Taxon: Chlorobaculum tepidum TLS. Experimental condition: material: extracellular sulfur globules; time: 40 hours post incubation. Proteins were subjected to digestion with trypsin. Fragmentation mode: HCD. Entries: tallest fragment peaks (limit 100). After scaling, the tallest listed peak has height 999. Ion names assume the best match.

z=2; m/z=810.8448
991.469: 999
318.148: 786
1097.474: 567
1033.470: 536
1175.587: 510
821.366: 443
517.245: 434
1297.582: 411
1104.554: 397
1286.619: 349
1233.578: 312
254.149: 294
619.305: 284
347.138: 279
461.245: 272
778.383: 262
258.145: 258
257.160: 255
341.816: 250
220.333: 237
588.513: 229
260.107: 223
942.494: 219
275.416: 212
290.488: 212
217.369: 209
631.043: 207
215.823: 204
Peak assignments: 260.107 -> b2; 347.138 -> b3; 461.245 -> y5; 517.245 -> b5; 778.383 -> y8-CH4SO; 1097.474 -> y11-CH4SO; 1297.582 -> y13-CH4SO
Leading candidate: MQSLGM(+15.99)DAYM(+15.99)AGSAR
Estimated probability: 90%
PTMs: oxidation on M6 and oxidation on M10 | Chemical formula: C64H105N19O24S3 | Theoretical neutral mass: 1619.6742 Da | Precursor error: +0.5 ppm | Share of listed intensity explained: 25% | Cleavages seen: 4 of 14 | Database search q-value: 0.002 | Protein match: Dinitrogenase iron-molybdenum cofactor biosynthesis domain-containing protein (CT1276, Q8KCY1) | Position in protein: 79-93